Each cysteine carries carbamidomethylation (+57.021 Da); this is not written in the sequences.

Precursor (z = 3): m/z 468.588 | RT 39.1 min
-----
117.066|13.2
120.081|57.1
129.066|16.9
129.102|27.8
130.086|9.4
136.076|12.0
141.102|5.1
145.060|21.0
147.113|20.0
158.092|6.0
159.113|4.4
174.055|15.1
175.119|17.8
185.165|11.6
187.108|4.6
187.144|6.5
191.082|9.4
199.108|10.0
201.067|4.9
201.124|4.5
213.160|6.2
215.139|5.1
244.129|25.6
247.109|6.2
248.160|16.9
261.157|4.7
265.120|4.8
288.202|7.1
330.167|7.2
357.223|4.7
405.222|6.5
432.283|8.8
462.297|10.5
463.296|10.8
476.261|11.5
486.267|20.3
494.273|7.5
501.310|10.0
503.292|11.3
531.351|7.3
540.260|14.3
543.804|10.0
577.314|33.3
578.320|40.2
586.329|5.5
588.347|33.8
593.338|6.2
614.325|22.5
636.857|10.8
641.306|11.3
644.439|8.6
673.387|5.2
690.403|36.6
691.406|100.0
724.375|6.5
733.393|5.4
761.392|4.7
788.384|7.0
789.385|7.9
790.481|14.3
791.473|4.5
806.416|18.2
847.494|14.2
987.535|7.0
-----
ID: MSVVWERGVVGGK
Posterior probability: 90%
PTMs: none
Explained intensity: 16%
Source protein: Dihydropyrimidinase-related protein 5 (Dpysl5, Q9EQF6)
Protein positions: 355-367
Species: Mus musculus
Neutral mass: 1402.742 Da
Peak identities: 129.102 (y1-H2O), 130.086 (y1-NH3), 147.113 (y1), 187.108 (y2-NH3), 191.082 (a2), 201.067 (b2-H2O), 244.129 (y3-NH3), 261.157 (y3), 494.273 (y9 2+), 543.804 (y10 2+), 593.338 (y11 2+), 636.857 (y12 2+), 987.535 (y9)
Likely interfering peptide: RISEQFTAM[+15.9949]FR [z=3] - 175.119 (y1), 357.223 (b3), 486.267 (b4), 540.260 (y4), 614.325 (b5), 641.306 (y5), 761.392 (b6)

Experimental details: The study covers Homo sapiens and Mus musculus. The sample: strain: C57BL/6; material: cerebellum; genotype: wild type; extract: whole tissue lysate (8 M urea); method: Orbitrap Exploris 480. Digest: trypsin. Fragment ions were generated by HCD.